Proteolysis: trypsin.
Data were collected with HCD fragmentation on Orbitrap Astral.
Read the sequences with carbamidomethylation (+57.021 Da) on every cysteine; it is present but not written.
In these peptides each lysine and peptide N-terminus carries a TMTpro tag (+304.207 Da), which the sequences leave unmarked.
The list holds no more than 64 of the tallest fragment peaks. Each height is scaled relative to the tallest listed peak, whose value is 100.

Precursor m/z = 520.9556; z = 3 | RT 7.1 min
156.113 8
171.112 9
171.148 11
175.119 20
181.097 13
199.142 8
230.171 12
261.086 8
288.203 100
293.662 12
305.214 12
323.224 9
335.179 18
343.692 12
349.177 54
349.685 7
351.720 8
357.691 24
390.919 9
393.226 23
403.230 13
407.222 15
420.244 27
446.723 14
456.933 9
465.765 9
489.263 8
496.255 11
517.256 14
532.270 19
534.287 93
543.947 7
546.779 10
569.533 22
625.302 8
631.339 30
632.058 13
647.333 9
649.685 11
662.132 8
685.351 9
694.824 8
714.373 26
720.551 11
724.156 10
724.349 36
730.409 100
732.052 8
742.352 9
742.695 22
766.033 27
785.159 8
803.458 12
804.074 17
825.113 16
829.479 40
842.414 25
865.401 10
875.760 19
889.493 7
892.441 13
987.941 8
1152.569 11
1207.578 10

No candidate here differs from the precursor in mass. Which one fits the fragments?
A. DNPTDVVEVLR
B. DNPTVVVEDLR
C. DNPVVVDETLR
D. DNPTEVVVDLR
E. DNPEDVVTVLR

The answer is B.

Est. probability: 0.99
Annotation:
171.148 → int. VV-CO
175.119 → y1
199.142 → int. VV
288.203 → y2
305.214 → whole tag
403.230 → y3
420.244 → b1
465.765 → y8²⁺
517.256 → b2-NH3
532.270 → y4
534.287 → b2
631.339 → b3
714.373 → b4-H2O
730.409 → y6
829.479 → y7